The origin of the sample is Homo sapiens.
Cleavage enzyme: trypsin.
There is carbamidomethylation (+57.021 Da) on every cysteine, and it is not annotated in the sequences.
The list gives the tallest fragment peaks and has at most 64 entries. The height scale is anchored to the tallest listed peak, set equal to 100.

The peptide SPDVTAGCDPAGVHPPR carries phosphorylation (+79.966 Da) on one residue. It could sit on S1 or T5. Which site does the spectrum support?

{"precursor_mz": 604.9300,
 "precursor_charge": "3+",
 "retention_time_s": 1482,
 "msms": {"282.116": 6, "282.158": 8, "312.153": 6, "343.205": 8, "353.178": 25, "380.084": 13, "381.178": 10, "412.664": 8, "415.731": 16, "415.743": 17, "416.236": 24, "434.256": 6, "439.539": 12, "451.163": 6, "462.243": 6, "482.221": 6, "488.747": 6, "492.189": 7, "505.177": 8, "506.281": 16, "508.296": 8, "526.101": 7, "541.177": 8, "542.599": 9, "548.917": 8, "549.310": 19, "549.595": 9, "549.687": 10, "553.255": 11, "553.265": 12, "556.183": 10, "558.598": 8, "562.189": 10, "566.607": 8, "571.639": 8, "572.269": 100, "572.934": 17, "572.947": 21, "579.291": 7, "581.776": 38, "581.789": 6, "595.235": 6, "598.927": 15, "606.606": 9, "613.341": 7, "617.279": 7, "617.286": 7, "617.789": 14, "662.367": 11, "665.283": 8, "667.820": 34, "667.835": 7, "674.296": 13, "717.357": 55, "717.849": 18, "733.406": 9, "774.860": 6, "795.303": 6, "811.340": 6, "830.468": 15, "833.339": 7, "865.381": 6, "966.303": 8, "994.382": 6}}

Position of the modification: S1. Written out: S(+79.97)PDVTAGCDPAGVHPPR. The assignment to S1 agrees with b3 at 380.084, y13++ at 667.820 and y14++ at 717.357, while the assignment to T5 does not.

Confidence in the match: secure
Peak labels:
- 506.281: y4
- 662.367: y6 +GV
- 733.406: y7 +A
- 830.468: y8 +P
- 415.731: y8++
- 553.265: y10++ +CD
- 581.776: y11++ +G
- 617.286: y12++ +A
- 667.820: y13++ +T
- 717.357: y14++ +V
- 774.860: y15++ +D
- 380.084: b3 +S(+79.97)PD
- 381.178: b4-H3PO4
- 482.221: b5-H3PO4
- 562.189: b5-H2O
- 572.269: p-H3PO4+++
- 598.927: p-H2O+++
- 312.153: int. PDV
- 462.243: int. PAGVH